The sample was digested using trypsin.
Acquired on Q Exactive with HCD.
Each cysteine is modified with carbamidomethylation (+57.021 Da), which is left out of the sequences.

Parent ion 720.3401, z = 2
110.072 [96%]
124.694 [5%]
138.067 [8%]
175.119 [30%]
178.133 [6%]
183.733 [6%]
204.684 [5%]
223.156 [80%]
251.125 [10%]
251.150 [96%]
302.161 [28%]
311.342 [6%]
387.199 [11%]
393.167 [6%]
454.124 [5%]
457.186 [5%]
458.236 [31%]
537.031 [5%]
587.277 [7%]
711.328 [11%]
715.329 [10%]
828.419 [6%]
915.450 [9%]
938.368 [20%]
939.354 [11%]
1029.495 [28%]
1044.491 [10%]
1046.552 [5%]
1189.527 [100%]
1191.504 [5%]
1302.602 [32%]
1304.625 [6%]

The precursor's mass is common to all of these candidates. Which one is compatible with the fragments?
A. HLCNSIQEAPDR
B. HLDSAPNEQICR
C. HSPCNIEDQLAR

A, that is, HLCNSIQEAPDR.

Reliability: secure
Peak labels: 110.072: imm. H | 175.119: y(1) | 223.156: a(2) | 251.150: b(2) | 387.199: y(3) | 393.167: b(3)-H2O | 458.236: y(4) | 587.277: y(5) | 711.328: prec-H2O(2+) | 715.329: y(6) | 828.419: y(7) | 915.450: y(8) | 1029.495: y(9) | 1189.527: y(10) | 1302.602: y(11)